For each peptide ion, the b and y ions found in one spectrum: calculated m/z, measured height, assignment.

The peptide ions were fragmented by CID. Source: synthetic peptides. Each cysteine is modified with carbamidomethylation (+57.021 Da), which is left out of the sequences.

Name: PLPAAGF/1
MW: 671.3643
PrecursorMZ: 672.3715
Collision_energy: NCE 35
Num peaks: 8
294.145 4 y3
308.197 1 b3
365.182 1 y4
379.234 5 b4
450.271 24 b5
462.235 100 y5
507.293 16 b6
575.319 3 y6

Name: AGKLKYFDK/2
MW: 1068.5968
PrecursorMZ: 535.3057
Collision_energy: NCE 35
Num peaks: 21
257.161 23 b3
262.140 17 y2
286.639 3 y4^2+
331.205 5 b6^2+
350.687 3 y5^2+
370.245 37 b4
404.739 8 b7^2+
407.229 12 y6^2+
409.208 12 y3
462.253 38 b8^2+
471.276 100 y7^2+
498.340 35 b5
499.787 51 y8^2+
572.271 35 y4
661.403 12 b6
700.366 51 y5
808.472 32 b7
813.451 46 y6
923.499 88 b8
941.545 48 y7
998.567 3 y8

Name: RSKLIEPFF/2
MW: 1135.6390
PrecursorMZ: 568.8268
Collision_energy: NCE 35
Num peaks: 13
243.163 1 b4^2+
313.155 17 y2
364.227 6 b6^2+
372.235 2 b3
410.207 47 y3
412.753 10 b7^2+
485.319 5 b4
486.287 58 b8^2+
539.250 7 y4
598.404 26 b5
727.446 100 b6
824.499 2 b7
971.567 3 b8

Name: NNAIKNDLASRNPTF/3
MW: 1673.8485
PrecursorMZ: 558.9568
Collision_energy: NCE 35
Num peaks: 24
166.086 4 y1
229.093 2 b2
300.130 4 b3
361.185 1 y6^2+
364.187 4 y3
385.693 2 b7^2+
396.704 4 y7^2+
413.214 3 b4
442.235 9 b8^2+
478.230 15 y4
521.270 4 b10^2+
541.309 4 b5
599.320 12 b11^2+
631.828 2 y11^2+
656.342 22 b12^2+
688.370 10 y12^2+
704.868 3 b13^2+
721.363 11 y6
723.889 15 y13^2+
755.392 100 b14^2+
770.379 4 b7
780.910 2 y14^2+
792.400 11 y7
883.463 3 b8

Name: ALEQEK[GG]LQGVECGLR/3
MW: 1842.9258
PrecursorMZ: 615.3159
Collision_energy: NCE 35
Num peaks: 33
185.128 9 b2
288.203 3 y2
314.171 9 b3
317.652 5 y5^2+
345.224 12 y3
367.187 7 y6^2+
395.697 8 y7^2+
407.209 3 b6^2+
442.230 14 b4
459.727 40 y8^2+
463.751 8 b7^2+
505.255 27 y4
516.269 24 y9^2+
527.780 68 b8^2+
556.291 16 b9^2+
571.272 25 b5
605.825 36 b10^2+
634.298 63 y5
637.338 19 y10^2+
670.346 13 b11^2+
701.859 23 y11^2+
733.366 14 y6
750.362 12 b12^2+
765.888 25 y12^2+
778.872 4 b13^2+
790.388 87 y7
813.410 25 b6
830.410 100 y13^2+
835.414 9 b14^2+
918.446 13 y8
926.494 20 b7
1054.553 6 b8
1111.574 1 b9